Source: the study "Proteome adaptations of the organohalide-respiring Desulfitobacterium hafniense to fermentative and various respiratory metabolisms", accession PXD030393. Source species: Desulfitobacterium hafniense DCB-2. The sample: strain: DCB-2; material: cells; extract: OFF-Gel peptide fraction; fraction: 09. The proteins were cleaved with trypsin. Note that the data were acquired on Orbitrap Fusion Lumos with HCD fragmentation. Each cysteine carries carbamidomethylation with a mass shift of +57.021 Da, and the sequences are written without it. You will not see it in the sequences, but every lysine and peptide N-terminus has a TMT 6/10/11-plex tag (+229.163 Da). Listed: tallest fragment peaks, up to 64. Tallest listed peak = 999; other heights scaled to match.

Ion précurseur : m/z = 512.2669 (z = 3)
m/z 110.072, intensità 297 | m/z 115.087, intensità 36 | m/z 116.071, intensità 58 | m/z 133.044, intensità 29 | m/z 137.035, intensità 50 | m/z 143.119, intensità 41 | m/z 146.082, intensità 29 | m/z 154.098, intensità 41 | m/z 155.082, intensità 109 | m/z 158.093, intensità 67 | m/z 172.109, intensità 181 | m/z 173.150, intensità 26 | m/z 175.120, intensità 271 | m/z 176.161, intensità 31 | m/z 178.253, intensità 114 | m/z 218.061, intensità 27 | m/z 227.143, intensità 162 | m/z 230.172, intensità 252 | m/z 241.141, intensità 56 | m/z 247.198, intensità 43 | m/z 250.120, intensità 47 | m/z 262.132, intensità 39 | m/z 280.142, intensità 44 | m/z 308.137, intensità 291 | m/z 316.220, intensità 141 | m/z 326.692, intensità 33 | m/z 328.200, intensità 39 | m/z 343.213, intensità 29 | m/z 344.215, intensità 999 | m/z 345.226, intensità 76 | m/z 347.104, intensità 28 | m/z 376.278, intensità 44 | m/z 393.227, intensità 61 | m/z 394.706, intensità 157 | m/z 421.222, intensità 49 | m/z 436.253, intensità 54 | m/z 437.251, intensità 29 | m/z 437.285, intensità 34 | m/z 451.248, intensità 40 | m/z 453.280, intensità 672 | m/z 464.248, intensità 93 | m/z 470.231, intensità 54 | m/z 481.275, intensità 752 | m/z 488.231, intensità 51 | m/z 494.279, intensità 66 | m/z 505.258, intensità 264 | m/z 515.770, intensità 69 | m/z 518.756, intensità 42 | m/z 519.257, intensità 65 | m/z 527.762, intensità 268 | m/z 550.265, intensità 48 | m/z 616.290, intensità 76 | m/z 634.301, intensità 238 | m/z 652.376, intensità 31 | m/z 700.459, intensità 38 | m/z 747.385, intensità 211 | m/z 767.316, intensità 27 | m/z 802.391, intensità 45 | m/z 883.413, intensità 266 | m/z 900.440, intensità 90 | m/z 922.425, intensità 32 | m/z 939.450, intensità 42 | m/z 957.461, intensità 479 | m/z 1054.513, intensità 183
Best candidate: NHPGH(ox)IECGIR, probability 0.80; or NHP(ox)GHIECGIR, probability 0.10
Protein: Carboxynorspermidine decarboxylase (Dhaf_1556, B8FP81); Residues: 117-127; Protein's organism: Desulfitobacterium hafniense; Measured neutral mass: 1533.779 Da
Ion assignments, assuming the first:
- 110.07: imm H
- 133.04: imm C(cam)
- 155.08: PG internal
- 158.09: y(1)-NH3
- 175.12: y(1)
- 218.06: CG internal
- 230.17: whole tag
- 241.14: b(2)(2+)
- 308.14: PGH(ox) internal
- 316.22: a(1)
- 328.20: y(3)-NH3
- 344.22: b(1)
- 345.23: y(3)
- 347.10: ECG internal
- 394.71: b(5)(2+)
- 421.22: PGH(ox)I internal
- 451.25: b(6)(2+)
- 453.28: a(2)
- 464.25: b(2)-NH3
- 470.23: y(8)-H2O(2+)
- 481.28: b(2)
- 488.23: y(4)-NH3
- 505.26: y(4)
- 515.77: b(7)(2+)
- 518.76: y(9)-H2O(2+)
- 527.76: y(9)(2+)
- 550.27: PGH(ox)IE internal
- 616.29: y(5)-H2O
- 634.30: y(5)
- 747.39: y(6)
- 883.41: y(7)-NH3
- 900.44: y(7)
- 939.45: y(8)-H2O
- 957.46: y(8)
- 1054.51: y(9)